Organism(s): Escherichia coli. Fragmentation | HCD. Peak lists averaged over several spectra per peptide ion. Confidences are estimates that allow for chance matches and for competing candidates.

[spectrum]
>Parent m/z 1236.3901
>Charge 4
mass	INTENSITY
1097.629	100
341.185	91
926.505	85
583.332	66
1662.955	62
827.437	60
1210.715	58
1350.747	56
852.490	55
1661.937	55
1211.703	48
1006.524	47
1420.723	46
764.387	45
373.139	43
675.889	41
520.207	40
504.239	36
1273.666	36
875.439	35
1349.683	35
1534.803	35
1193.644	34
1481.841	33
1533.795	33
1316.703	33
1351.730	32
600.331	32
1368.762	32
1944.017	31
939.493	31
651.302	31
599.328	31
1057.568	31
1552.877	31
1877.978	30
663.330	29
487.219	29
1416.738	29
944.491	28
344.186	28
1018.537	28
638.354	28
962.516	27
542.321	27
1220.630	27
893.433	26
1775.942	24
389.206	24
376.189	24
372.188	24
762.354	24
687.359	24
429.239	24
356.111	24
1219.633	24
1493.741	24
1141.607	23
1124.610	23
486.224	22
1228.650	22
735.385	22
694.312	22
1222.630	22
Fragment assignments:
b11: 1097.629
b12: 1210.715
b39^3: 1350.747
b12 M+1: 1211.703
y8: 1006.524
y6: 764.387
int. DQE: 373.139
b14-18^2: 675.889
int. FDQE: 520.207
y4: 504.239
b15: 1481.841
b14: 1368.762
y5: 651.302
b16: 1552.877
b21-18^2: 1018.537
b20-17^2: 962.516
b5: 542.321
y7: 893.433
y3: 389.206
int. LFD: 376.189
b4: 429.239
y4-18: 486.224
Likeliest peptide: LLDSLGKAEGILGTIAGDDTIFTTPAN[+0.9840]GFTVKELYEAILELFDQEL, 90%
Formula: C225H353N49O75; Calculated monoisotopic mass: 4941.5315 Da; Share of listed intensity explained: 36%; Bonds covered: 13 of 45